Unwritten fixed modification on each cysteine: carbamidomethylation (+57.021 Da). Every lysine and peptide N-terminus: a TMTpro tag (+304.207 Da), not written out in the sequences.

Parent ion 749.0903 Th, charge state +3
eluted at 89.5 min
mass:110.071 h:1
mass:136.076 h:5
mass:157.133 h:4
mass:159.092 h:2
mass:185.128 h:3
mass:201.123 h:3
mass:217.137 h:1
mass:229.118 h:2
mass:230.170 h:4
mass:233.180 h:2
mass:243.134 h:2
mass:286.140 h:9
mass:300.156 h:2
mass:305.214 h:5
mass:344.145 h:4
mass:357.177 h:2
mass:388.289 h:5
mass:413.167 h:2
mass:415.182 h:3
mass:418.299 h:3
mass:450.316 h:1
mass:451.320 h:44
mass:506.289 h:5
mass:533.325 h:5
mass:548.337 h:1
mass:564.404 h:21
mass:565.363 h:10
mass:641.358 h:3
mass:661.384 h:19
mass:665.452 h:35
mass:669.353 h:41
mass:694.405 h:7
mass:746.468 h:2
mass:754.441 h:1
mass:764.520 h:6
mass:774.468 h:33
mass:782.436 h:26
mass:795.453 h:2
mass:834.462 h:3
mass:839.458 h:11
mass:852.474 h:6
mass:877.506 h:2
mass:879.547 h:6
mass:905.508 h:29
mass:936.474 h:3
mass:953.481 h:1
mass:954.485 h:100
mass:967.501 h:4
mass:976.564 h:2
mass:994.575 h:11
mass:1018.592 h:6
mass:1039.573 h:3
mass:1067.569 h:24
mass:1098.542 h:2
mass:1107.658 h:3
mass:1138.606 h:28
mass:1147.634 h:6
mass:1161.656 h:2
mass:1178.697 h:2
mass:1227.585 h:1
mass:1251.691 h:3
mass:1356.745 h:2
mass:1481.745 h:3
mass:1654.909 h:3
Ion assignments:
451.32  y1 +K
564.40  y2 +L
665.45  y3 +T
764.52  y4 +V
879.55  y5 +D
994.58  y6 +D
1107.66  y7 +I
1178.70  y8 +A
506.29  b3 +GSG
669.35  b4 +Y
782.44  b5 +L
839.46  b6 +G
954.49  b7 +D
1067.57  b8 +I
1138.61  b9 +A
1251.69  b10 +I
1481.75  b12 +DD
976.56  y6-H2O
936.47  b7-H2O
641.36  a4
754.44  a5
1039.57  a8
157.13  IA-CO internal
185.13  IA internal
201.12  VT internal
229.12  DI internal
286.14  LGD internal
300.16  DIA internal
344.15  IDD internal
357.18  GDIA internal
415.18  AIDD internal
136.08  imm. Y
305.21  intact tag
Proposed sequence: GSGYLGDIAIDDVTLK
Assignment confidence: 99%
Other candidates: n/a
Modifications: only the fixed ones | Theoretical neutral mass: 2244.2499 Da | Precursor error: -0.4 ppm | Share of listed intensity explained: 72% | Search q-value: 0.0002 | Neutral mass: 2244.249 Da | Residues whose order the peaks leave open: G1-G3
Likely also present: IDQLMIEMDGTENK, charge 3, m/z 749.06; its peaks: b2 533.33, y2 565.36, b3 661.38, y3 694.41, b4 774.47, y4 795.45, y5 852.47, b5 905.51, y6 967.50, b6 1018.59, y7 1098.54, b7 1147.63, y8 1227.59

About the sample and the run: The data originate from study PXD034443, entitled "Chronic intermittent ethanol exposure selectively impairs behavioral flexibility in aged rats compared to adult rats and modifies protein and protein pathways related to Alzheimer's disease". The biological material was derived from Rattus norvegicus. Experimental condition: material: hippocampus; time: young adult (8 weeks old at start); tmt mix: ethanol gavage and water gavage rats; fraction: 24. The enzyme used for digestion was trypsin. Acquisition was done on Q Exactive HF.